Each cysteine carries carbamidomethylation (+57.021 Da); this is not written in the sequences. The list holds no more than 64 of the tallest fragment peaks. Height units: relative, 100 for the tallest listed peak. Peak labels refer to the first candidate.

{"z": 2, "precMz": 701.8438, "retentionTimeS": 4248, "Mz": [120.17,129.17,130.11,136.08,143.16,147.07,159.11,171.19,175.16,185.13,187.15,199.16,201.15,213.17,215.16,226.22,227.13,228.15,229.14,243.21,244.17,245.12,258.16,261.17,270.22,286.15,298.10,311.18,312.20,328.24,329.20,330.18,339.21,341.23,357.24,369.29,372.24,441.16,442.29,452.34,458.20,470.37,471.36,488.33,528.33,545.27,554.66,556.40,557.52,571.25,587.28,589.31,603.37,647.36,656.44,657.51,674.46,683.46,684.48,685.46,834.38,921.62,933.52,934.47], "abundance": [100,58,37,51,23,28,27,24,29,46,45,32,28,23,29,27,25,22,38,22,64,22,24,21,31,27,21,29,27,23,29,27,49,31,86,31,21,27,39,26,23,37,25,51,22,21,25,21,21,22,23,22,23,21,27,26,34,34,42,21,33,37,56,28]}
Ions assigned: 147.07 y1 +K | 244.17 y2 +P | 488.33 y4 +PF | 674.46 y5 +W | 834.38 y6 +C | 933.52 y7 +V | 199.16 b2 +[Gln->pyro-Glu]-QS | 286.15 b3 +S | 357.24 b4 +A | 129.17 y1-H2O | 226.22 y2-H2O | 656.44 y5-H2O | 339.21 b4-H2O | 452.34 b5-H2O | 171.19 a2 | 258.16 a3 | 329.20 a4 | 442.29 a5 | 470.37 b5 or y4-H2O | 120.17 imm(F) | 159.11 imm(W) | 934.47 y7 isotope
Top hit: [Gln->pyro-Glu]-QSSAIVCWPFPK
Est. probability: 0.99
Chemical formula: C66H95N15O17S
Calculated monoisotopic mass: 1401.6751 Da
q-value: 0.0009

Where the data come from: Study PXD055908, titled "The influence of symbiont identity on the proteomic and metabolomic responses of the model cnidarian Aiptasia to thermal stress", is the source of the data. The biological material was derived from Exaiptasia diaphana. Experimental condition: material: host tissue fraction (symbionts removed). Digest: trypsin. MS/MS on Orbitrap Fusion Lumos, fragmentation by HCD. Fragment m/z values are accurate only to about 0.5.